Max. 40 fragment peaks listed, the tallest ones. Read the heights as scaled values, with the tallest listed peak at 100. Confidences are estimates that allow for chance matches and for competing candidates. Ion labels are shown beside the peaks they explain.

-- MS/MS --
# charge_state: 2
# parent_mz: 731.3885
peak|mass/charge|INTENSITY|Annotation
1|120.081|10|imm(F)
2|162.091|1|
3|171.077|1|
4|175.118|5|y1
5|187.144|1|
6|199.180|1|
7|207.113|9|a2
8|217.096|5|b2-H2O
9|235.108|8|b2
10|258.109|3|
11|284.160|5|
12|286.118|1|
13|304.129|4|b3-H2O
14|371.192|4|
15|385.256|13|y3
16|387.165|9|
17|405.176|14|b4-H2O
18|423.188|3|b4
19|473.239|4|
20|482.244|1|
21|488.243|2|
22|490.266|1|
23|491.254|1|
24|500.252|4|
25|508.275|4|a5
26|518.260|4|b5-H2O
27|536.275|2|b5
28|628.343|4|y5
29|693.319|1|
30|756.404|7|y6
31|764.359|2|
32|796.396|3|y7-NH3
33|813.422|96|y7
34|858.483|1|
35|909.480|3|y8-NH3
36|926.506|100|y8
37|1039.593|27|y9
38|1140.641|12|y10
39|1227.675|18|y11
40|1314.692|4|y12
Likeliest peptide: FSSTIIGQNEPLR
Est. probability: 99%
Mods: none
Molecular formula: C64H104N18O21
Share of listed intensity explained: 88%
Bond coverage: 10 of 12
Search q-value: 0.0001
Protein: Fumarylacetoacetate hydrolase domain-containing protein 2 isoform X2 (LOC113494914, A0A7E5VLT0)
Species: Trichoplusia ni

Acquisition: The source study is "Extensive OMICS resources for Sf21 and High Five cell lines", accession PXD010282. Species in the dataset: Spodoptera frugiperda and Trichoplusia ni. The sample: strain: High Five; material: cells; extract: tryptic peptides, high pH reversed-phase prefractionated; method: MaxQuant Andromeda peak list, HCD FTMS. Cleavage enzyme: trypsin. The peak lists were processed by MaxQuant, which moves fragments of known charge to their 1+ m/z.